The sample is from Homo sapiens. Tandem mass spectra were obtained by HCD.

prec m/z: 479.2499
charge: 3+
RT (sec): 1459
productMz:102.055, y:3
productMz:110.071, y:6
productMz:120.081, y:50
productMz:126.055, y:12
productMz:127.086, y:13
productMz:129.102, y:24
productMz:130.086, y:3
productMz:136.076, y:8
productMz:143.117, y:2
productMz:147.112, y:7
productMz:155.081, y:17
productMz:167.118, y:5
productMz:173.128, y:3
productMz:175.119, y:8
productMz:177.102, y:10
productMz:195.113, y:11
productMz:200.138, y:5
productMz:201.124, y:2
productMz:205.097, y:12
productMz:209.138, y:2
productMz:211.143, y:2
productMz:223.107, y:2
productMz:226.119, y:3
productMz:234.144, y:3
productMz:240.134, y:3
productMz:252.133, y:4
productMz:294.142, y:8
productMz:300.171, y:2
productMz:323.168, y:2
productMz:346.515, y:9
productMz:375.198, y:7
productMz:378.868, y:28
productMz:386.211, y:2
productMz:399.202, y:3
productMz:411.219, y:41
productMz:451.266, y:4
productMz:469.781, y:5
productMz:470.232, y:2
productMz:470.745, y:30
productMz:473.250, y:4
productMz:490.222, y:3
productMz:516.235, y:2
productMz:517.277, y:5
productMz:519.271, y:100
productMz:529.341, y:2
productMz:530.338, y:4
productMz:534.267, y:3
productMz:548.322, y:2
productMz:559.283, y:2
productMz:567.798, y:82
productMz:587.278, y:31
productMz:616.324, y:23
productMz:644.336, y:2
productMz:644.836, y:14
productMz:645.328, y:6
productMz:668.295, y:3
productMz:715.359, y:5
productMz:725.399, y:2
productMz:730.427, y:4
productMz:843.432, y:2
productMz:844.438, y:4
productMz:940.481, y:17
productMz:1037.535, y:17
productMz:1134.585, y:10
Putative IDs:
#1 FGPPPPQKPDAER [almost certain]
PTMs: none
Elemental formula: C65H98N18O19
Monoisotopic mass: 1434.7256 Da
Mass error: +1.6 ppm
Cleavages seen: 10 of 12
Protein: Adipocyte enhancer-binding protein 1 (AEBP1, Q8IUX7)
Residues: 318-330
Stretches of unproven order: Q7-K8, A11-E12
Fragment matches: 102.055 is immonium E, 120.081 is immonium F, 127.086 is int. GP-28, 155.081 is int. GP, 167.118 is int. PP-28, 175.119 is y1, 177.102 is a2, 195.113 is int. PP, 205.097 is b2, 226.119 is int. PQ, 252.133 is int. GPP, 294.142 is y5^2, 323.168 is int. PPQ, 375.198 is y3, 378.868 is y10^3, 399.202 is b4, 411.219 is y11^3, 451.266 is int. PPQK, 470.745 is y8^2, 490.222 is y4, 517.277 is int. PPPPQ, 519.271 is y9^2, 548.322 is int. PPPQK, 559.283 is y10-17^2, 567.798 is y10^2, 587.278 is y5, 616.324 is y11^2, 644.836 is y12^2, 843.432 is y7, 940.481 is y8, 1037.535 is y9, 1134.585 is y10